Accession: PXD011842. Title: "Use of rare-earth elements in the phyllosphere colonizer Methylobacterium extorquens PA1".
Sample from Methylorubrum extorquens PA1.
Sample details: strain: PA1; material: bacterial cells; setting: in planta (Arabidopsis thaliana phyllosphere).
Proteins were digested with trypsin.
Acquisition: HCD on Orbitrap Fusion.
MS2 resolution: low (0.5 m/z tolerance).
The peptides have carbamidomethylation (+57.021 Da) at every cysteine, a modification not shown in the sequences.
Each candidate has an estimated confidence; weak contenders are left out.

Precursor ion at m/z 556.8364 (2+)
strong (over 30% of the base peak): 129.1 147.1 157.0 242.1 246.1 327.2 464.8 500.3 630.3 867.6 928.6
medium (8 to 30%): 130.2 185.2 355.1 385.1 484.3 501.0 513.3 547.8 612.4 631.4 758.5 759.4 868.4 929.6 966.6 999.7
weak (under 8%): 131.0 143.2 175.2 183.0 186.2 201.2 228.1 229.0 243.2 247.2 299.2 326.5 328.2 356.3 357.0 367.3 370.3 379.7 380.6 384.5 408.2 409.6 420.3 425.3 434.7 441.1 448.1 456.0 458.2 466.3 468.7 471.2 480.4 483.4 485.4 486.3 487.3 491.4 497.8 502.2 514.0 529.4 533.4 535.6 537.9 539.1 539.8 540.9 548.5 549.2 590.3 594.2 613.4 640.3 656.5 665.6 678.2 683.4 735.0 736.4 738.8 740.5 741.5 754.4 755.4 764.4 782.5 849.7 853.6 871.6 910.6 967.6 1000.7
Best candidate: IAGLKPGTEVK 99%
Molecular formula: C50H89N13O15 | Measured neutral mass: 1111.658 Da
Peak annotations: 129.1 -> y1-H2O, 147.1 -> y1, 157.0 -> a2, 185.2 -> b2, 242.1 -> b3, 246.1 -> y2, 327.2 -> a4, 355.1 -> b4, 356.3 -> b4 M+1, 464.8 -> y9(2+), 466.3 -> b5-NH3, 483.4 -> b5, 500.3 -> y10(2+), 533.4 -> y5, 547.8 -> p-H2O(2+), 612.4 -> y6-H2O, 630.3 -> y6, 631.4 -> y6 M+1, 740.5 -> y7-H2O, 758.5 -> y7, 759.4 -> y7 M+1, 853.6 -> y8-H2O, 867.6 -> b9, 868.4 -> b9 M+1, 871.6 -> y8, 910.6 -> y9-H2O, 928.6 -> y9, 929.6 -> y9 M+1, 966.6 -> b10, 967.6 -> b10 M+1, 999.7 -> y10, 1000.7 -> y10 M+1